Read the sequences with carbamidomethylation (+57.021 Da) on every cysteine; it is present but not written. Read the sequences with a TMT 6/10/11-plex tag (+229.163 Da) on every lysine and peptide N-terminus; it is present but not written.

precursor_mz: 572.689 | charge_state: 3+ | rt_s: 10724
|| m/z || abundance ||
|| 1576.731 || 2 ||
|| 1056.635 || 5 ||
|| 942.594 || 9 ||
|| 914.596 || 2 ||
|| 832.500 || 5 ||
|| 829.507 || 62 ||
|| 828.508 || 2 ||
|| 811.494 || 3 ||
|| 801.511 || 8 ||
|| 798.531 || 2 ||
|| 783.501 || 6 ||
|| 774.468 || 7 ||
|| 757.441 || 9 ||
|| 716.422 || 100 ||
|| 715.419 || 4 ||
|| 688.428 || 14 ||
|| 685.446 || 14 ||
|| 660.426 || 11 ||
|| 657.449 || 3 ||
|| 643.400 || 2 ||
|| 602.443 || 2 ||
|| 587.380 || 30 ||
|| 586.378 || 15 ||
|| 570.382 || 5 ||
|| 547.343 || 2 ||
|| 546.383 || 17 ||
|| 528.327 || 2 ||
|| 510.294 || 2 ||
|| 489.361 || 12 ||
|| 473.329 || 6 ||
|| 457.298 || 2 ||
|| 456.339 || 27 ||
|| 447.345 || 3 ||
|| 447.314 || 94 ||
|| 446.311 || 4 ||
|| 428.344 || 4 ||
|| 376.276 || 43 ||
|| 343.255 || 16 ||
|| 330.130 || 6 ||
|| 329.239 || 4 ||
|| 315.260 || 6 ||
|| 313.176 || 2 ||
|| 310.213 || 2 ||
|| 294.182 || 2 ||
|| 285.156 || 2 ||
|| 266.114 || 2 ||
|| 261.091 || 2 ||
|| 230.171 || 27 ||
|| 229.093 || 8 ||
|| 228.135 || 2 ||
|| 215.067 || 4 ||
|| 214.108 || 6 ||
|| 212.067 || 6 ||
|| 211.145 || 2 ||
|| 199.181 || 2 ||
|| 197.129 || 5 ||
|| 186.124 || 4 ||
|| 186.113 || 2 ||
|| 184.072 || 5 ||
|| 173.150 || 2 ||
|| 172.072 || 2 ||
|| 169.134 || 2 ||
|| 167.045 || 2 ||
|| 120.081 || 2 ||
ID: LIMELINNVAK (secure)
Elemental formula: C72[13C]8H140N16[15N]2O20S
Calculated mass: 1715.0421 Da
Bond coverage: 10 of 10
Organism: Homo sapiens
Observed mass: 1715.045 Da
Termini: one end was not made by the enzyme
Labelled peaks: 716.422 [b4], 447.314 [y2], 829.507 [b5], 376.276 [y1], 587.380 [b3], 230.171 [intact tag], 456.339 [b2], 546.383 [y3], 343.255 [b1], 688.428 [a4], 660.426 [y4], 757.441 [y5-NH3], 942.594 [b6], 801.511 [a5], 229.093 [internal NN], 774.468 [y5], 315.260 [a1], 1056.635 [b7], 428.344 [a2], 811.494 [b5-H2O], 285.156 [internal NVA], 228.135 [internal IN], 643.400 [y4-NH3], 261.091 [internal ME], 914.596 [a6]

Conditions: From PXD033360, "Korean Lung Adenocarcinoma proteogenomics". Source species: Homo sapiens. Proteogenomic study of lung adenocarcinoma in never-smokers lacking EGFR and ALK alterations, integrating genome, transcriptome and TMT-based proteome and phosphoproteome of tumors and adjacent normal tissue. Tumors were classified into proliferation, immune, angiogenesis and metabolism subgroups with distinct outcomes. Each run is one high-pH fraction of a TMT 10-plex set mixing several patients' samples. Conditions of this sample: material: lung tissue; clinical group: never-smoker lung adenocarcinoma without EGFR or ALK alteration; extract: tryptic peptides, high-pH reversed-phase fraction, global proteome; fraction: 12. Digestion: trypsin. Tandem mass spectra were obtained on Q Exactive by means of HCD fragmentation.